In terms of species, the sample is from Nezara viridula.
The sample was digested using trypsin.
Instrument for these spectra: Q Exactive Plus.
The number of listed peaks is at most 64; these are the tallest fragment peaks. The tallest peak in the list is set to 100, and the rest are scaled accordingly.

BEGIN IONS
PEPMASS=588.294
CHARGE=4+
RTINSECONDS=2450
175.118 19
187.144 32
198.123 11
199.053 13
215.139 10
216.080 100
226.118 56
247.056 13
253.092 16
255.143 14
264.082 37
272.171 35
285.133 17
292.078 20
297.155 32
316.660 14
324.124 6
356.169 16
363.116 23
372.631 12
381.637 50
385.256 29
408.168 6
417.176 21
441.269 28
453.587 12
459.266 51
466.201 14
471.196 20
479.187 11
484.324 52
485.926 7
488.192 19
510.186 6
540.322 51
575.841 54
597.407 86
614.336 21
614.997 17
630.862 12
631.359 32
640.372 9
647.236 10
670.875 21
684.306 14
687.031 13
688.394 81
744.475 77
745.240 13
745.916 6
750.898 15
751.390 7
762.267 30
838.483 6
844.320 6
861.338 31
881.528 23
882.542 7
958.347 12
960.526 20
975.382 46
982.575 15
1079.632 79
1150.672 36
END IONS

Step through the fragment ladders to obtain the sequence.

The precursor ion at m/z 588.294 carries charge 4+, so its neutral mass is 2349.147 Da.

y ladder, read from the C-terminal end, beginning with water plus a proton (19.018):
y1 175.118: +156.100 = R
y2 272.171: +97.053 = P
y3 385.256: +113.085 = L/I
y4 484.324: +99.068 = V
y5 597.407: +113.083 = L/I
y6 744.475: +147.068 = F
y7 881.528: +137.053 = H
y8 982.575: +101.047 = T
y9 1079.632: +97.057 = P
y10 1150.672: +71.040 = A
Intact peptide (MH+) less the final y ion: 1199.48 = residues not identified by this step

Start at 1.007 (a proton) and follow the b series from the N-terminus:
b2 292.078: +291.071 = a gap that may be C(+57.02) + M (this step gives no order)
b3 363.116: +71.038 = A
b4 510.186: +147.070 = F
b5 647.236: +137.050 = H
b6 762.267: +115.031 = D
b7 861.338: +99.071 = V
b8 975.382: +114.044 = N

From b 975.382, y 1150.672 and the neutral mass: 225.11 = a gap that may be P + Q (this step gives no order)

So far the sequence reads [gap 291.071]AFHDVN[gap 225.11]APTHFLVLPR, with masses in place of the unread parts. I and L are not distinguished.

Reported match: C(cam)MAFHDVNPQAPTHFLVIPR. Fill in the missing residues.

291.071 Da is C(cam)M, whose residues add up to 291.071.
225.11 Da is PQ, whose residues add up to 225.111.
The whole peptide comes to 2349.151 Da, against 2349.147 measured.

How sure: secure, 99%
Assignments:
mz,ion
175.118,y1
198.123,internal PQ-CO
226.118,internal PQ
253.092,internal HD
255.143,y2-NH3
264.082,a2
272.171,y2
285.133,internal FH
292.078,b2
297.155,internal PQA
324.124,b5^2
356.169,internal AFH
363.116,b3
372.631,b6-H2O^2
381.637,b6^2
385.256,y3
441.269,y7^2
459.266,y12^3
466.201,internal HDVN
471.196,internal AFHD
479.187,b8-H2O^2
484.324,y4
488.192,b8^2
510.186,b4
540.322,y9^2
575.841,y10^2
597.407,y5
614.336,y16^3
630.862,y11-H2O^2
631.359,y11-NH3^2
647.236,b5
687.031,y18^3
688.394,y12^2
744.475,y6
762.267,b6
861.338,b7
881.528,y7
958.347,b8-NH3
975.382,b8
982.575,y8
1079.632,y9
1150.672,y10